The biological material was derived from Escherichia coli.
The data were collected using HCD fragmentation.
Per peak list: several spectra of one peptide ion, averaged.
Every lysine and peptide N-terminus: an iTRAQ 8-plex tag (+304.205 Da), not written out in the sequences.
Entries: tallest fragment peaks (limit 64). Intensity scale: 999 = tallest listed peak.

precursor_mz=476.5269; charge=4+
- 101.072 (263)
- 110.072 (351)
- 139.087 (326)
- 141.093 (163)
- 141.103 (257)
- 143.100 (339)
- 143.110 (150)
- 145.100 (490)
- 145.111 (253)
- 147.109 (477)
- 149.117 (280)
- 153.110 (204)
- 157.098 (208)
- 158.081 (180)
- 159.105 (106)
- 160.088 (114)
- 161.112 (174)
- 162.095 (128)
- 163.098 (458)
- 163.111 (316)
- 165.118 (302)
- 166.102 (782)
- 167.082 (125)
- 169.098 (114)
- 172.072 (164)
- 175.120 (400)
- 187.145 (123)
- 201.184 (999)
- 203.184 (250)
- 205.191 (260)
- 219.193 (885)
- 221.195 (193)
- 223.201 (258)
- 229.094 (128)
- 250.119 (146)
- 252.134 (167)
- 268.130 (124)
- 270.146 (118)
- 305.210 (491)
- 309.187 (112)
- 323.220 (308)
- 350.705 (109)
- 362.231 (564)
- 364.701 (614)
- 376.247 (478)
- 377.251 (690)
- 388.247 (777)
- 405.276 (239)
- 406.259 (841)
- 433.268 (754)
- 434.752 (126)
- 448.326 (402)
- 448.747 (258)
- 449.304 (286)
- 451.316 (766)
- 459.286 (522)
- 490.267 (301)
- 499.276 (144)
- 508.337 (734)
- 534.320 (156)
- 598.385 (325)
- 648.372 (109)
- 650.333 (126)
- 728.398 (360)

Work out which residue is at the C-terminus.
The residue is lysine (K).

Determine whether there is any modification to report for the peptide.
Nope.

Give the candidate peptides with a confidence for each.
THGQPATPSTIGK - 0.99

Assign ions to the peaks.
101.072 Q immonium; 110.072 H immonium; 252.134 PAT-H2O internal; 270.146 PAT internal; 305.210 whole tag; 364.701 b4^2; 406.259 b1; 448.747 b6^2; 451.316 y1; 490.267 b7-H2O^2; 499.276 b7^2; 508.337 y2; 728.398 b4

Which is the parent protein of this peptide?
Adenylosuccinate lyase (purB, P0AB89), residues 170 to 182.

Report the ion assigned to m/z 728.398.
mz=728.398; ion=b4; description=the first 4 residues (THGQ), charge 1+